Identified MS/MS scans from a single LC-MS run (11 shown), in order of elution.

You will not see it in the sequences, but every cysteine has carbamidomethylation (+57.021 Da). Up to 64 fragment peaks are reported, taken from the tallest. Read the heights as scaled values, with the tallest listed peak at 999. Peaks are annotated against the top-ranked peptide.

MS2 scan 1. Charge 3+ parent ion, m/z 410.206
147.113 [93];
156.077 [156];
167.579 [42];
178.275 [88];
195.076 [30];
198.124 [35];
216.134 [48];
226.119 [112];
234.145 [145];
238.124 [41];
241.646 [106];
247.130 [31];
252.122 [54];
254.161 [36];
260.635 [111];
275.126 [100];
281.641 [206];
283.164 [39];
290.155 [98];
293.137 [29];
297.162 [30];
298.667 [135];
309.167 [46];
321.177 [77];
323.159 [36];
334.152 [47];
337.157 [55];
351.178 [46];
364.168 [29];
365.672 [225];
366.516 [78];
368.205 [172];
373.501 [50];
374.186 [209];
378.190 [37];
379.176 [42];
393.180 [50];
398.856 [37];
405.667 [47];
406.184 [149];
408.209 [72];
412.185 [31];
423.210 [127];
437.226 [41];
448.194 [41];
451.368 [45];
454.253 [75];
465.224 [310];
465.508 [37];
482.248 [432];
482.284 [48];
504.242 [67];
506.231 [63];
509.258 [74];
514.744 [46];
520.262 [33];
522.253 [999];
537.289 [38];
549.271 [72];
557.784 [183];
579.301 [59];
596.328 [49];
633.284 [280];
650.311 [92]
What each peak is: 147.113: y1 +K, 234.145: y2 +S, 321.177: y3 +S, 408.209: y4 +S, 522.253: y6 +GG, 650.311: y7 +Q, 374.186: y8^2 +P, 509.258: y10^2 +RN, 557.784: y11^2 +P, 368.205: b3 +NPR, 482.248: b4 +N, 579.301: b5 +P, 290.155: b5^2, 216.134: y2-18, 504.242: y6-18, 633.284: y7-17, 365.672: y8-17^2, 549.271: y11-17^2, 195.076: b2-17, 351.178: b3-17, 281.641: b5-17^2, 454.253: a4, 198.124: internal PQ-28, 226.119: internal PQ, 254.161: internal PR
Rank 1: NPRNPQGGSSSK (prob. 0.99)

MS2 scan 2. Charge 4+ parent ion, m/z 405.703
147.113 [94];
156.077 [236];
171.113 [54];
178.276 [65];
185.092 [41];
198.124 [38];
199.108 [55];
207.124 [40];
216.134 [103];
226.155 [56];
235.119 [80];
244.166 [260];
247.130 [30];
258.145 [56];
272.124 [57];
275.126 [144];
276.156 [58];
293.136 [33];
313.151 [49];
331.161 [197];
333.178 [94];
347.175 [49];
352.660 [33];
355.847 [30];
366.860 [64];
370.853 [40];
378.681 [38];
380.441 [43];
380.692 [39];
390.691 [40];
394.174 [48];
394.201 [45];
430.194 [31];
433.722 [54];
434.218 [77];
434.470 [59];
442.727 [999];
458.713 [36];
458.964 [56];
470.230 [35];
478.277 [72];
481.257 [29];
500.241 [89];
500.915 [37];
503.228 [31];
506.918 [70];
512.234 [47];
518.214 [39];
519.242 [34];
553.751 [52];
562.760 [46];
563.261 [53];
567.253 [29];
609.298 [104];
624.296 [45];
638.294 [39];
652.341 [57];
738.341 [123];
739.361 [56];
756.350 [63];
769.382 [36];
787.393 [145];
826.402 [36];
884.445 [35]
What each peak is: 147.113: y1 +K, 244.166: y2 +P, 478.277: y4 +PH, 652.341: y6 +SS, 247.130: y7^3 +S, 826.402: y8 +S, 506.918: y14^3, 380.441: y14^4, 199.108: b2 +TP, 226.155: y2-18, 519.242: b10-18^2, 562.760: b11-18^2, 171.113: a2, 258.145: a3, 380.692: y14^4+i, 563.261: b11-18^2+i
Rank 1: TPSRQSHSSSSPHPK (prob. 0.99)

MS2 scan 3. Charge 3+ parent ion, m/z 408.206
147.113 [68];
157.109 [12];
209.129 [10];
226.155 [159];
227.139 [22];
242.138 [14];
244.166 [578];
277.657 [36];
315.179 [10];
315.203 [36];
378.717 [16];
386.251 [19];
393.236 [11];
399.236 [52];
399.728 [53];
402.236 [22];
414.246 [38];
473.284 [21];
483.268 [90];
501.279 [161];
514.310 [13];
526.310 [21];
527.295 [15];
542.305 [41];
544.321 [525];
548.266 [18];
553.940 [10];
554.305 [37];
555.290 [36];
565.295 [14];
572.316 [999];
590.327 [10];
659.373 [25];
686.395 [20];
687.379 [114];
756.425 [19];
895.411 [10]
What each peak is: 147.113: y1 +K, 565.295: y4 +MRM, 895.411: y7 +NSE, 548.266: y4-17
Rank 1: KAQNSEMRMK (prob. 0.90)
Probable co-eluting peptide: RSAVSAPK, 2+, precursor 408.24. Ions: 244.166: y2, 315.179: b3, 315.203: y3, 402.236: y4, 414.246: b4, 501.279: b5, 572.316: b6, 659.373: y7

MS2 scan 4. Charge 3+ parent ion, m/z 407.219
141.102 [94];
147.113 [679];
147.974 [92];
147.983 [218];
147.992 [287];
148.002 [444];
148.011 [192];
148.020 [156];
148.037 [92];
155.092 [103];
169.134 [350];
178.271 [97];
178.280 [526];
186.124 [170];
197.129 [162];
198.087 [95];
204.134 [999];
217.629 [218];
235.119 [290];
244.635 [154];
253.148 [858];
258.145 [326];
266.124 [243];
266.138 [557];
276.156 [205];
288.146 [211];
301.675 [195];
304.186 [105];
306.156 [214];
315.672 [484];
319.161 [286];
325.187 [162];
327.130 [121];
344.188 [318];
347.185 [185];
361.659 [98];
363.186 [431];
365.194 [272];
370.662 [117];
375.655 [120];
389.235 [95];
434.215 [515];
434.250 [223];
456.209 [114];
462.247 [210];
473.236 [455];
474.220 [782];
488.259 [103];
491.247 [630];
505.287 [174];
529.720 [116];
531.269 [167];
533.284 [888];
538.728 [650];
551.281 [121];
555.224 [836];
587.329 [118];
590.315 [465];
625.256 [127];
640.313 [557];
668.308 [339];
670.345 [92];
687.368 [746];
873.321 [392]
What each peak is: 147.113: y1 +K, 276.156: y2 +E, 363.186: y3 +S, 491.247: y4 +Q, 590.315: y5 +V, 687.368: y6 +P, 344.188: y6^2, 306.156: b3 +APH, 434.215: b4 +Q, 533.284: b5 +V, 315.672: b6^2 +P, 258.145: y2-18, 473.236: y4-18, 474.220: y4-17, 670.345: y6-17, 288.146: b3-18, 141.102: a2, 505.287: a5, 325.187: internal QVP, 365.194: internal HQV, 462.247: internal PHQV
Rank 1: APHQVPVQSEK (prob. 0.99)

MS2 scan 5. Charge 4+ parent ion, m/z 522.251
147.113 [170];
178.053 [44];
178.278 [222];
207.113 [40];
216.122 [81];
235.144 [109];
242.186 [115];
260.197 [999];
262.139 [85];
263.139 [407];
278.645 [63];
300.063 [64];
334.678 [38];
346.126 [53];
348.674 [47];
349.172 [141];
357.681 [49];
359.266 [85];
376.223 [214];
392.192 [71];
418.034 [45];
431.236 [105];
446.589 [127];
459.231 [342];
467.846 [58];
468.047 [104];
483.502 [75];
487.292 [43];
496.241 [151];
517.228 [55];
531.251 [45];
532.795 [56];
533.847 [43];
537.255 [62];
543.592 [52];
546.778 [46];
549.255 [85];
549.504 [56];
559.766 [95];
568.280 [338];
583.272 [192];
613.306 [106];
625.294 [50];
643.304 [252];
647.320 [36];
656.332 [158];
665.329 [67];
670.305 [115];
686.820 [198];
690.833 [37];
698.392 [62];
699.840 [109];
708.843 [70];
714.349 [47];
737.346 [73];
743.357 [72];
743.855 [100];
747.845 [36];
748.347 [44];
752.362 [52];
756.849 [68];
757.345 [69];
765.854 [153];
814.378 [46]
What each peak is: 147.113: y1 +K, 262.139: y2 +D, 349.172: y3 +S, 496.241: y4 +F, 583.272: y5 +S, 670.305: y6 +S, 643.304: y12^2, 686.820: y13^2 +S, 737.346: y14^2 +T, 765.854: y15^2 +G, 814.378: y16^2 +P, 459.231: b5, 278.645: b6^2 +P, 613.306: b7 +G, 714.349: b8 +T, 357.681: b8^2, 665.329: b14^2, 708.843: b15^2 +S, 752.362: b16^2 +S, 756.849: y15-18^2, 348.674: b8-18^2, 392.192: b9-18^2, 699.840: b15-18^2, 743.357: b16-18^2, 743.855: b16-17^2, 431.236: a5, 757.345: y15-18^2+i
Rank 1: GSRSAPGTSPRTSSSSSFSDK (prob. 0.99)

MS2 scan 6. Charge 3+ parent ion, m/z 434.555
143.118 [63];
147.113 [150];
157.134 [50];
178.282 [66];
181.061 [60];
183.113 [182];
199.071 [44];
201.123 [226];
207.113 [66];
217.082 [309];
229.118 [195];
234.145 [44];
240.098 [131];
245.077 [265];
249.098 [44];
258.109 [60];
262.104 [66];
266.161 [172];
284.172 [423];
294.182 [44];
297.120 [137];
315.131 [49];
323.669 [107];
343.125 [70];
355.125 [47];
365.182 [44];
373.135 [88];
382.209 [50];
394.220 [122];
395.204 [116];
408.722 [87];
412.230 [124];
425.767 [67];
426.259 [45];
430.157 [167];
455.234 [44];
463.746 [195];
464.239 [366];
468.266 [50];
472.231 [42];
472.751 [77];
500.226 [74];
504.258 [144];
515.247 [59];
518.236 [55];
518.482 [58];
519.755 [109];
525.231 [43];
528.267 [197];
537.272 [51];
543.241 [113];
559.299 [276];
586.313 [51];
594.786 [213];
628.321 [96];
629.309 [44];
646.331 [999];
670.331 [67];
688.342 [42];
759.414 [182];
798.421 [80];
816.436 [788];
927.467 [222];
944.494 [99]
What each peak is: 147.113: y1 +K, 284.172: y2 +H, 412.230: y3 +Q, 559.299: y4 +F, 646.331: y5 +S, 323.669: y5^2, 759.414: y6 +L, 816.436: y7 +G, 408.722: y7^2, 944.494: y8 +Q, 472.751: y8^2, 537.272: y9^2 +E, 594.786: y10^2 +D, 229.118: b2 +LD, 543.241: b5 +EQG, 266.161: y2-18, 394.220: y3-18, 395.204: y3-17, 628.321: y5-18, 629.309: y5-17, 798.421: y7-18, 927.467: y8-17, 463.746: y8-18^2, 464.239: y8-17^2, 528.267: y9-18^2, 525.231: b5-18, 201.123: a2, 515.247: a5, 217.082: internal DE-28, 240.098: internal EQ-18, 245.077: internal DE, 258.109: internal EQ, 297.120: internal EQG-18, 315.131: internal EQG, 355.125: internal DEQ-18, 373.135: internal DEQ, 430.157: internal DEQG, 500.226: internal SFQH
Rank 1: LDEQGLSFQHK (prob. 0.99)

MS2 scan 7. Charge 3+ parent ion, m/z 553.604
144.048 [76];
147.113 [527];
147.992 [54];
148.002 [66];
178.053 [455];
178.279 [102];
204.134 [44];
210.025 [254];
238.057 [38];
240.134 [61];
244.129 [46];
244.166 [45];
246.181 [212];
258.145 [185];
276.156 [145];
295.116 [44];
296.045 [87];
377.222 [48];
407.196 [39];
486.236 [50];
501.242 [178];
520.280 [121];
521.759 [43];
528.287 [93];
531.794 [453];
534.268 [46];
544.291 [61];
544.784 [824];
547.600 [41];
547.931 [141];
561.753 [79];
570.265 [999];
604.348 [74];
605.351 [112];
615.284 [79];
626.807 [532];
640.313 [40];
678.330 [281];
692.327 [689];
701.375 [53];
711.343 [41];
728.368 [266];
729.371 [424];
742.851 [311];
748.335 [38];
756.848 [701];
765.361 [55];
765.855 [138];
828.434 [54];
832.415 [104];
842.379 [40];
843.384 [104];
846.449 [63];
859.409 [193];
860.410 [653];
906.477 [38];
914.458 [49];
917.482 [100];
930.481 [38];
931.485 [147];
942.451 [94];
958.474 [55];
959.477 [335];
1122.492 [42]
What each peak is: 147.113: y1 +K, 276.156: y2 +E, 407.196: y3 +M, 520.280: y4 +L, 692.327: y6 +GD, 501.242: b4, 570.265: b9^2, 626.807: b10^2 +L, 756.848: b12^2 +ME, 258.145: y2-18, 678.330: y11-18^2, 742.851: y12-18^2, 640.313: b5-17, 1122.492: b9-17, 561.753: b9-17^2, 748.335: b12-17^2, 547.600: parent-18^3, 547.931: parent-17^3
Rank 1: REQSRFYGDLMEK (prob. 0.99)

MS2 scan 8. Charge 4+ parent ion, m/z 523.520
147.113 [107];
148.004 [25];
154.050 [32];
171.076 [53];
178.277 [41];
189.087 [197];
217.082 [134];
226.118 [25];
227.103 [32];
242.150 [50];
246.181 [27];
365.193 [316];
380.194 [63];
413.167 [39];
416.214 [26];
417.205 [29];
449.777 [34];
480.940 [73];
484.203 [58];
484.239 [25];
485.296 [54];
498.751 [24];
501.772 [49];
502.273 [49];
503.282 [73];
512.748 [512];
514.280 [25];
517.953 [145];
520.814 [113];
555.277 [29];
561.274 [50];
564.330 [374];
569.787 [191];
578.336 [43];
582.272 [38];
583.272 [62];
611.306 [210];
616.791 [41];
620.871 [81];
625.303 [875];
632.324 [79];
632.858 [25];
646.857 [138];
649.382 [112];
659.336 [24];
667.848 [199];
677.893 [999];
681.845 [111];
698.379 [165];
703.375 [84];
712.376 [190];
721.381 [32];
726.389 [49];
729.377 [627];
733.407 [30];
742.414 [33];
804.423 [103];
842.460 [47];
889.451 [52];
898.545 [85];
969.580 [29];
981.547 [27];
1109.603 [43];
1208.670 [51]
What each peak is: 147.113: y1 +K, 246.181: y2 +V, 503.282: y5 +GEA, 632.324: y6 +E, 729.377: y7 +P, 365.193: y7^2, 842.460: y8 +L, 484.239: b7^2, 512.748: b8^2 +G, 561.274: b9^2 +P, 625.303: b10^2 +Q, 417.205: b10^3, 681.845: b11^2 +L, 616.791: b10-17^2, 226.118: internal AGP, 413.167: internal PEGE, 484.203: internal PEGEA, 583.272: internal PEGEAV
Rank 1: RRWHEMAGPQLPEGEAVK (prob. 0.99)

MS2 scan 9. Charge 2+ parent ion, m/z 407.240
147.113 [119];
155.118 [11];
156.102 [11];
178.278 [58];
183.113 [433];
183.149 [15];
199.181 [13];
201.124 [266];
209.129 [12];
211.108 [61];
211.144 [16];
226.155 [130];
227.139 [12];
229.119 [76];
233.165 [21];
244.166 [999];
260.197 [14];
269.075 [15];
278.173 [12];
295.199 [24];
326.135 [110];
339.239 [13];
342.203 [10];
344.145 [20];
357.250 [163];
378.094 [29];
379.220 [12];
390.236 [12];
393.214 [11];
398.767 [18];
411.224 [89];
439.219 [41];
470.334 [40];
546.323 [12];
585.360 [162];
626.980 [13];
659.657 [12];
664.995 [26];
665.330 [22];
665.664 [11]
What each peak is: 147.113: y1 +K, 244.166: y2 +P, 357.250: y3 +I, 470.334: y4 +L, 585.360: y5 +D, 229.119: b2 +EV, 344.145: b3 +D, 226.155: y2-18, 227.139: y2-17, 339.239: y3-18, 211.108: b2-18, 326.135: b3-18, 439.219: b4-18, 201.124: a2, 183.149: internal IP-28, 211.144: internal IP, 342.203: internal DLI
Rank 1: EVDLIPK (prob. 0.99)

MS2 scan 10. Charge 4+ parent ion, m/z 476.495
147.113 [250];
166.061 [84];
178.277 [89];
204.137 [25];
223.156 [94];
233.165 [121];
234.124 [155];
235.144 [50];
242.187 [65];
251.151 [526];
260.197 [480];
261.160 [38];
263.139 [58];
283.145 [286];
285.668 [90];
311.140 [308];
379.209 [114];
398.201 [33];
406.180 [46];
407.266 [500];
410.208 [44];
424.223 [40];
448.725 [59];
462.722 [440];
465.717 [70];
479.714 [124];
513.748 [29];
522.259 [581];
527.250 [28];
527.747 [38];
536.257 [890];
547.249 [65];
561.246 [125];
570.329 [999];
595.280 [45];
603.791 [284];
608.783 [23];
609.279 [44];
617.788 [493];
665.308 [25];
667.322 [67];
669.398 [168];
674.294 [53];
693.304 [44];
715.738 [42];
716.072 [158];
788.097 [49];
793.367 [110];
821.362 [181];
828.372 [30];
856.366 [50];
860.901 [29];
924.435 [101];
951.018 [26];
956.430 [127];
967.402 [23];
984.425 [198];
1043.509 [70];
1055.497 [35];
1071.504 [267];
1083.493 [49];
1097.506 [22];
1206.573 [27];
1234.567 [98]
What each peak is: 147.113: y1 +K, 260.197: y2 +L, 407.266: y3 +F, 204.137: y3^2, 570.329: y4 +Y, 285.668: y4^2, 669.398: y5 +V, 251.151: b2 +LH, 379.209: b3 +Q, 398.201: b6^2 +MER, 924.435: b7 +E, 462.722: b7^2, 1071.504: b8 +F, 536.257: b8^2, 1234.567: b9 +Y, 617.788: b9^2, 667.322: b10^2 +V, 242.187: y2-18, 527.250: b8-18^2, 527.747: b8-17^2, 608.783: b9-18^2, 609.279: b9-17^2, 223.156: a2, 1043.509: a8, 1206.573: a9, 233.165: internal FL-28, 235.144: internal YV-28, 261.160: internal FL, 263.139: internal YV, 283.145: internal FY-28, 311.140: internal FY, 410.208: internal FYV, 424.223: internal YFL
Rank 1: LHQMEREFYVYFLK (prob. 0.99)

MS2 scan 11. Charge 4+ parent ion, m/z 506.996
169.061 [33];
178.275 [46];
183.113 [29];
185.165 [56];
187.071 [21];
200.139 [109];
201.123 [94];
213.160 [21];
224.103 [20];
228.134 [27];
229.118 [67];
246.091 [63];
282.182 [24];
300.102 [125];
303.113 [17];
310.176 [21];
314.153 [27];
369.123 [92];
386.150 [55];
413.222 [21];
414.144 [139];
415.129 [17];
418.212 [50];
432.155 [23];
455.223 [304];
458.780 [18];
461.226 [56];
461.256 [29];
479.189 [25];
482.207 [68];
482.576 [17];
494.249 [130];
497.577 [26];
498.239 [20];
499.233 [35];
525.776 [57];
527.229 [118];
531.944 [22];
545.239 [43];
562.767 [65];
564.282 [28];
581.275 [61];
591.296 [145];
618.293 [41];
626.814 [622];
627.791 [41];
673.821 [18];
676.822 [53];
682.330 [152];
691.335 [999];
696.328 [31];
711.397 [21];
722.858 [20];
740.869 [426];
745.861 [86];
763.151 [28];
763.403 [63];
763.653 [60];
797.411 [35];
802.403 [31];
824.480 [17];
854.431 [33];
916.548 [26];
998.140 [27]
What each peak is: 461.256: y8^2, 525.776: y9^2 +E, 591.296: y10^2 +M, 626.814: y11^2 +A, 418.212: y11^3, 691.335: y12^2 +E, 461.226: y12^3, 740.869: y13^2 +V, 494.249: y13^3, 797.411: y14^2 +I, 531.944: y14^3, 854.431: y15^2 +N, 187.071: b2 +EG, 432.155: b4 +MN, 545.239: b5 +I, 682.330: y12-18^2, 169.061: b2-18, 300.102: b3-18, 414.144: b4-18, 415.129: b4-17, 527.229: b5-18, 185.165: internal IV-28, 200.139: internal NI-28, 201.123: internal VE-28, 213.160: internal IV, 228.134: internal NI, 229.118: internal VE, 246.091: internal MN, 303.113: internal GMN
Rank 1: EGMNIVEAMERFGSRNGK (prob. 0.99)

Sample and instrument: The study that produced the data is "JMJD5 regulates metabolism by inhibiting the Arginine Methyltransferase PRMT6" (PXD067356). The study covers Homo sapiens and Mus musculus. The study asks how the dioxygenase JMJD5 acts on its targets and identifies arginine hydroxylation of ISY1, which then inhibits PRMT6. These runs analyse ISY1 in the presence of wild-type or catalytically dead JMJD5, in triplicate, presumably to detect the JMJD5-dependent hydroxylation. PAC digest on HILIC beads (KingFisher) with trypsin; nanoLC on 25 cm Aurora C18 column, 70 min gradient; Orbitrap Fusion Lumos, DIA mode (45 windows). Experimental condition: genotype: JMJD5 wild type. Cleavage enzyme: trypsin. Which instrument and fragmentation? Orbitrap Fusion Lumos and HCD.